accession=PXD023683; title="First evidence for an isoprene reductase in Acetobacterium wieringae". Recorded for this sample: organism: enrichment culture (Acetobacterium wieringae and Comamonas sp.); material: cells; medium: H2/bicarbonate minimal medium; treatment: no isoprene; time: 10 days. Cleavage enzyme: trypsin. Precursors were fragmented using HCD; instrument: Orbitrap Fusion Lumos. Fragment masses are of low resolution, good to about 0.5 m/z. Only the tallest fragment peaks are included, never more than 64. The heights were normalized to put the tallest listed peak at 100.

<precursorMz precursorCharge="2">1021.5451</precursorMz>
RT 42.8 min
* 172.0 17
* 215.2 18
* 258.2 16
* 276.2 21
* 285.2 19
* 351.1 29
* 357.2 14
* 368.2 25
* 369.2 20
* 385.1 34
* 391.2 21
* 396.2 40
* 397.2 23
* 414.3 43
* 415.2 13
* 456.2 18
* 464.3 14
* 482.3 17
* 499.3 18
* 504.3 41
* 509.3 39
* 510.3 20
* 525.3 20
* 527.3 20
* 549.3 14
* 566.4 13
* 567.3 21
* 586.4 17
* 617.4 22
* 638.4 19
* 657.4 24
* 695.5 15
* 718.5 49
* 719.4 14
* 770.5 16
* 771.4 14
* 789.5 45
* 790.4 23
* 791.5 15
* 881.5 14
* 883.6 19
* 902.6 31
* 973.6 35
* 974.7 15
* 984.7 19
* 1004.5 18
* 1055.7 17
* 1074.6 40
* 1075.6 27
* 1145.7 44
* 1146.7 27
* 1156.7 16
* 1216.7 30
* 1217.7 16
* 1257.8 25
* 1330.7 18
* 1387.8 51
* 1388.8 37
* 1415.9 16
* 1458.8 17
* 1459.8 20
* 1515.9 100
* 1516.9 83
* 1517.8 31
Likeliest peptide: EIGNIGAGNAATALATILDEK (99%)
Modified residues: none; Error: +3.2 ppm; Backbone bonds with an ion: 16 of 20; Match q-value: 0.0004; Measured neutral mass: 2041.076 Da
Explained peaks:
215.2	a2
258.2	y2-18
276.2	y2
391.2	y3
396.2	b4-18
414.3	b4
415.2	b4 iso1
499.3	a5
504.3	y4
509.3	b5-18
527.3	b5
566.4	b6-18
567.3	b6-17
617.4	y5
638.4	b7-17
695.5	b8-17
718.5	y6
719.4	y6 iso1
789.5	y7
790.4	y7 iso1
902.6	y8
973.6	y9
974.7	y9 iso1
1074.6	y10
1075.6	y10 iso1
1145.7	y11
1146.7	y11 iso1
1216.7	y12
1217.7	y12 iso1
1330.7	y13
1387.8	y14
1388.8	y14 iso1
1458.8	y15
1515.9	y16
1516.9	y16 iso1